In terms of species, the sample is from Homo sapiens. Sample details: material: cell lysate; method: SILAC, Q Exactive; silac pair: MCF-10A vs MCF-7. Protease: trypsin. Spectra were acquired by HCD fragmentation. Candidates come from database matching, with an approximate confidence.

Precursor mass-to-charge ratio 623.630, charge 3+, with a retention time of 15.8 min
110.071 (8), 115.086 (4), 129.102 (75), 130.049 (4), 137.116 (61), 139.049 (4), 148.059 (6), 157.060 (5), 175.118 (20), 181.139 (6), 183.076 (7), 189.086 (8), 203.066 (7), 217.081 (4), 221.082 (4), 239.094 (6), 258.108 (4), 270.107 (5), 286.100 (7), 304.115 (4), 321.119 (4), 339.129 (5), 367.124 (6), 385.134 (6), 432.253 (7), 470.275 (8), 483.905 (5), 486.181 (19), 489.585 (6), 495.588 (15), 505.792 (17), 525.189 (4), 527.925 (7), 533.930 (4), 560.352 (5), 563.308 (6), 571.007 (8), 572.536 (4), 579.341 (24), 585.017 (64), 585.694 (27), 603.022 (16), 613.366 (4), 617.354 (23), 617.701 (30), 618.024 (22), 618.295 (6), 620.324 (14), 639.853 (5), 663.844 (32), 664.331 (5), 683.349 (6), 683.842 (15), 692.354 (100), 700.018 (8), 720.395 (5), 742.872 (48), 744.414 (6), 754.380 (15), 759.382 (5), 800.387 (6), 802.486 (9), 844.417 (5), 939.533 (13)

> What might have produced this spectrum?
[-17.0265]-QASDTGSNDAHNKKAVSR [99%]

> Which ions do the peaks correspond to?
175.118: y1, 432.253: y4, 560.352: y5, 802.486: y7, 939.533: y8, 470.275: y8^2, 505.792: y9^2, 563.308: y10^2, 620.324: y11^2, 663.844: y12^2, 692.354: y13^2, 742.872: y14^2, 800.387: y15^2, 533.930: y15^3, 183.076: b2, 270.107: b3, 385.134: b4, 486.181: b5, 683.349: y13-H2O^2, 683.842: y13-NH3^2, 367.124: b4-H2O, 525.189: b6-H2O, 189.086: internal-DT-CO, 203.066: internal-SD, 217.081: internal-DT, 110.071: imm H